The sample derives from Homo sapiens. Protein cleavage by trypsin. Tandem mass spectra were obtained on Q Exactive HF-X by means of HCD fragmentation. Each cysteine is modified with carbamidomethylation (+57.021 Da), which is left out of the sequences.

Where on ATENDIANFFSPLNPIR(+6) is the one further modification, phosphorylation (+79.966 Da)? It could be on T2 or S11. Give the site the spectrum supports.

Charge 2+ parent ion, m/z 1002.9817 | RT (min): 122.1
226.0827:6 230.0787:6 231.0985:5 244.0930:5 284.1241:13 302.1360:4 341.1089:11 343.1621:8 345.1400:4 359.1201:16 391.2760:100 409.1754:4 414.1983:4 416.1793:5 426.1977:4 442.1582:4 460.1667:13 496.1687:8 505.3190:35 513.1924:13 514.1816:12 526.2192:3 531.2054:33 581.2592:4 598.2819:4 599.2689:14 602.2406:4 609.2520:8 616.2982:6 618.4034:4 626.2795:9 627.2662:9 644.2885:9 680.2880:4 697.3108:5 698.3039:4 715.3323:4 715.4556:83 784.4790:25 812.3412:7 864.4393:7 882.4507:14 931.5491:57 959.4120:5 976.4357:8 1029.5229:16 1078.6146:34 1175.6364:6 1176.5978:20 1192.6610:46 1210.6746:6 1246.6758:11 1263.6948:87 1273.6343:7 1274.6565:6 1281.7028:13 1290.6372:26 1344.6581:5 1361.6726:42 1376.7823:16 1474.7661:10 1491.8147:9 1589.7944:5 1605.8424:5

It sits on S11: ATENDIANFFS(ph)PLNPIR(+6). The modification must be on S11, not on T2, to fit b5+ at 531.2054, y10+ at 1290.6372 and y11+ at 1361.6726.

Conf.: 99%
Peak annotations: 391.2760 y3+, 505.3190 y4+, 618.4034 y5+, 715.4556 y6+, 882.4507 y7+, 1029.5229 y8+, 1176.5978 y9+, 1290.6372 y10+, 1361.6726 y11+, 1474.7661 y12+, 1589.7944 y13+, 302.1360 b3+, 416.1793 b4+, 531.2054 b5+, 644.2885 b6+, 715.3323 b7+, 976.4357 b9+, 784.4790 y7-H3PO4+, 864.4393 y7-H2O+, 931.5491 y8-H3PO4+, 1078.6146 y9-H3PO4+, 1192.6610 y10-H3PO4+, 1263.6948 y11-H3PO4+, 1344.6581 y11-NH3+, 1376.7823 y12-H3PO4+, 1491.8147 y13-H3PO4+, 1605.8424 y14-H3PO4+, 284.1241 b3-H2O+, 513.1924 b5-H2O+, 514.1816 b5-NH3+, 626.2795 b6-H2O+, 627.2662 b6-NH3+, 697.3108 b7-H2O+, 698.3039 b7-NH3+, 812.3412 b8-NH3+, 959.4120 b9-NH3+, 616.2982 a6+, 226.0827 internal EN-H2O, 230.0787 internal ND, 231.0985 internal TE, 244.0930 internal EN, 341.1089 internal END-H2O, 343.1621 internal NDI, 345.1400 internal TEN, 359.1201 internal END, 414.1983 internal NDIA, 460.1667 internal TEND